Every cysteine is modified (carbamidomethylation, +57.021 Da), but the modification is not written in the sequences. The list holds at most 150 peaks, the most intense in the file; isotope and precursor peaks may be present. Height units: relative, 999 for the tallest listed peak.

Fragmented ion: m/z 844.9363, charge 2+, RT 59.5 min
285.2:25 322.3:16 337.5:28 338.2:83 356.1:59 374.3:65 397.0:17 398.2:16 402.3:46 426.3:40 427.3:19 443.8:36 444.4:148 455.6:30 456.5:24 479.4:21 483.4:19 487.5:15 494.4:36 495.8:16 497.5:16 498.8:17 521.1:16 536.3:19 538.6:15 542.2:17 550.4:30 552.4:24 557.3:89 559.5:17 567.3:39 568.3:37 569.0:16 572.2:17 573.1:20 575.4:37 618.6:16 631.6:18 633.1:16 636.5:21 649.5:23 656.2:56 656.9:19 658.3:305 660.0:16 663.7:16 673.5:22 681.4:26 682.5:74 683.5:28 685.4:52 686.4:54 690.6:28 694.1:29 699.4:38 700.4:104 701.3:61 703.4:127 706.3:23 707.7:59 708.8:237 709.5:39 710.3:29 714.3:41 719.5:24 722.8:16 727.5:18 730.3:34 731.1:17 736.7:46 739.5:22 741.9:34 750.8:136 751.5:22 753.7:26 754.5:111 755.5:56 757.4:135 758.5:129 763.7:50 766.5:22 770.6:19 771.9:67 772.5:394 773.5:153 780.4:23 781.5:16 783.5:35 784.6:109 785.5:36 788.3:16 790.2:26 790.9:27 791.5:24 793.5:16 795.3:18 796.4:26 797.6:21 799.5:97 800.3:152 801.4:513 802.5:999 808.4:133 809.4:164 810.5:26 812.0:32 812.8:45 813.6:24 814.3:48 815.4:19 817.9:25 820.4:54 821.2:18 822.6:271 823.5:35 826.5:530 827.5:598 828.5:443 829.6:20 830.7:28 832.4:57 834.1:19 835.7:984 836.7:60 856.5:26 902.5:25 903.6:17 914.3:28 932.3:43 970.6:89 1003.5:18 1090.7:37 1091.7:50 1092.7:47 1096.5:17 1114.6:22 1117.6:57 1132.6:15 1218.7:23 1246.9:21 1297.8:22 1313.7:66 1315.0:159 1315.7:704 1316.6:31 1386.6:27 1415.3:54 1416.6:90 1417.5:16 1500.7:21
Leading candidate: STGGAPTFNVTVTMTAK[Label:13C(6)] (confidence 0.99)
Elemental formula: C66[13C]6H119N19O25S | Explained intensity: 28% | Bond coverage: 9 of 16 | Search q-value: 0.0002 | Protein match: Profilin-1 (Pfn1, P62962) | Protein positions: 92-108 | Taxon: Mus musculus
Matched peaks:
285.2 b4-H2O
356.1 b5-H2O
374.3 b5
557.3 y5
658.3 y12^2+
719.5 b8
739.5 y7-H2O
750.8 y15^2+
757.4 y7
801.4 y16^2+
835.7 p-H2O^2+
856.5 y8
970.6 y9
1114.6 b12-H2O
1117.6 y10
1218.7 y11
1315.7 y12
1316.6 y12 isotope
1500.7 y15

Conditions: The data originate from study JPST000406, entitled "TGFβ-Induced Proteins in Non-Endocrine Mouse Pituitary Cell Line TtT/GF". The biological source of the sample is Mus musculus. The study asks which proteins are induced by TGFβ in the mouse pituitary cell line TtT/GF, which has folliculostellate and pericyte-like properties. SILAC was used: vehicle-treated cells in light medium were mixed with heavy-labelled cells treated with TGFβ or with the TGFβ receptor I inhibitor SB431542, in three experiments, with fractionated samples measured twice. The peptides come from proteins digested with trypsin. Instrument = LTQ Orbitrap. Fragments were measured at unit resolution, so match them within 0.5 m/z.